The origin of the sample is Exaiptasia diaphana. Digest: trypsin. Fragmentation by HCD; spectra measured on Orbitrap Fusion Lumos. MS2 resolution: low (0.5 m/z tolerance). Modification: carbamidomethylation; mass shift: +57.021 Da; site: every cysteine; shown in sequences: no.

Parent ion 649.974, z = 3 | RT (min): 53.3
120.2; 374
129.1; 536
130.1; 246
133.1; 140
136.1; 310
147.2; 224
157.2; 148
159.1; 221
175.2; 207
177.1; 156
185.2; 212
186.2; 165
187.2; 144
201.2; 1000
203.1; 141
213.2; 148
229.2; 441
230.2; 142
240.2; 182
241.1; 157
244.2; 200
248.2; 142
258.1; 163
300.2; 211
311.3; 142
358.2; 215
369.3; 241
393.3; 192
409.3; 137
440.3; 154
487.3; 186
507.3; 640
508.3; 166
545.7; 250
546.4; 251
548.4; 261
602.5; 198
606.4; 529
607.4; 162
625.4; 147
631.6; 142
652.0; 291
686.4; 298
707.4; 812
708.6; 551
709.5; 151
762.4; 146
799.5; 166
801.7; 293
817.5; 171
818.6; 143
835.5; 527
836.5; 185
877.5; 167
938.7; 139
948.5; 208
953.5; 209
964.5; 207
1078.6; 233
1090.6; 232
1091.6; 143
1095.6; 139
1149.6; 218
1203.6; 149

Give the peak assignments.
157.2 is y1-H2O, 175.2 is y1, 201.2 is a2, 229.2 is b2, 358.2 is b3, 393.3 is y3, 487.3 is b4, 507.3 is y4, 508.3 is y4 13C, 548.4 is b10-H2O++, 606.4 is y5, 607.4 is y5 13C, 686.4 is b6, 707.4 is y6, 799.5 is b7, 835.5 is y7, 836.5 is y7 13C, 964.5 is y8, 1078.6 is y9, 1095.6 is b10-H2O, 1149.6 is y10

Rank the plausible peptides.
DLEEQALANEQTVNSMR
Assignment confidence: 0.99

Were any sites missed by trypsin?
No.

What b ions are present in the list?
b2, b3, b4, b6 and b7.